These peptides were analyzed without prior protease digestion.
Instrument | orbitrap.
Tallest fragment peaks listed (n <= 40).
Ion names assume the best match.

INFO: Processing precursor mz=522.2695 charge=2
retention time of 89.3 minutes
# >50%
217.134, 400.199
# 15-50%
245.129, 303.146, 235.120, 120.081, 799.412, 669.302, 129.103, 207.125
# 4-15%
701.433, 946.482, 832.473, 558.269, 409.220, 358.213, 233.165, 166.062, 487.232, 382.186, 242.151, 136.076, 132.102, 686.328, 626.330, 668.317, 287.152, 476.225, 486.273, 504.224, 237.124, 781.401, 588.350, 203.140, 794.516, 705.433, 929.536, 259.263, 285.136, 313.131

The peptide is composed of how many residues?
The peptide has 9 residues.

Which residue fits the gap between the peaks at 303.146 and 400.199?
The difference is 97.053, which corresponds to proline (P), residue mass 97.053.

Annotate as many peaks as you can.
imm F at 120.081; internal PH-CO at 207.125; a2 at 217.134; internal PH at 235.120; internal LQ at 242.151; b2 at 245.129; y2-H2O at 285.136; y2 at 303.146; b3 at 358.213; y3-H2O at 382.186; y3 at 400.199; b4 at 486.273; y4 at 487.232; y5 at 558.269; b6-H2O at 626.330; y6-H2O at 668.317; y6-NH3 at 669.302; y6 at 686.328; y7-H2O at 781.401; y7 at 799.412; y8 at 946.482

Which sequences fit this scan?
1. PFLQASPHF [near certain, 99%]

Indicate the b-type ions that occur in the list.
b2, b3 and b4.

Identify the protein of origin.
Protein FAM83A (FAM83A, Q86UY5), residues 426 to 434.

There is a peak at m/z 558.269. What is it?
You are looking at y5 at m/z 558.269, which corresponds to the last 5 residues (ASPHF), charge 1+.